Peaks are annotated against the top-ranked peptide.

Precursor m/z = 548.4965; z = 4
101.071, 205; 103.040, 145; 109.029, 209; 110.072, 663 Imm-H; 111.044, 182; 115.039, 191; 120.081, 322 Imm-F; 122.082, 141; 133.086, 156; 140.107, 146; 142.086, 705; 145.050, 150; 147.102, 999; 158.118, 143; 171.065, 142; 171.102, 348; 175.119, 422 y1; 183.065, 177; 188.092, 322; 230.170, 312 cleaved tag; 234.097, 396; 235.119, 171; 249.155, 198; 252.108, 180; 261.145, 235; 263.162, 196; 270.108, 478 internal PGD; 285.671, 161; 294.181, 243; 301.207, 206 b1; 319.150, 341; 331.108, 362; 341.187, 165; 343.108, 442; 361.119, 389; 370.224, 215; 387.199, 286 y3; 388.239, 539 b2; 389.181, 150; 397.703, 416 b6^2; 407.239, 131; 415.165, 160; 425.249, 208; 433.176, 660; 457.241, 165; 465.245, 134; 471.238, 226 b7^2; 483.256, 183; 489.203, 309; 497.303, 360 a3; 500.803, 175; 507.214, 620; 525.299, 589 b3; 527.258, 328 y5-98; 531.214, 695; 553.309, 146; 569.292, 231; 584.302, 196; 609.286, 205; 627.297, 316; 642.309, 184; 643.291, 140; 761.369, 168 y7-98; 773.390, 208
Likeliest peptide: [+229.1629]-ASHPGDFPLT[+79.9663]PHAS[+79.9663]PDR
Posterior probability: 99%
Close rivals: nothing close
Mods: a TMT 6/10/11-plex tag on the N-terminus, phosphorylation on T10 and phosphorylation on S14 | Elemental formula: C87[13C]4H138N25[15N]O33P2 | Calculated monoisotopic mass: 2189.9499 Da | Mass error: +3.2 ppm | Backbone bonds with an ion: 7 of 16 | Source protein: Semaphorin-6B (Sema6b, O54951) | Observed mass: 2189.957 Da

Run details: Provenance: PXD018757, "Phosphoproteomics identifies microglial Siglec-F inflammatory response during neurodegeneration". The biological material was derived from Mus musculus. Phosphoproteomics of mouse models of neurodegeneration (CK-p25, 5XFAD, Tau P301S) in hippocampus and cortex, compared with wild-type or control mice. TMT-multiplexed peptides were enriched for phosphotyrosine, MAPK/CDK substrate motifs or global phosphopeptides. Recorded for this sample: method: TMT labelled, phosphopeptide enrichment, LC-MS/MS. Cleavage enzyme: trypsin. How were the ions fragmented? By HCD.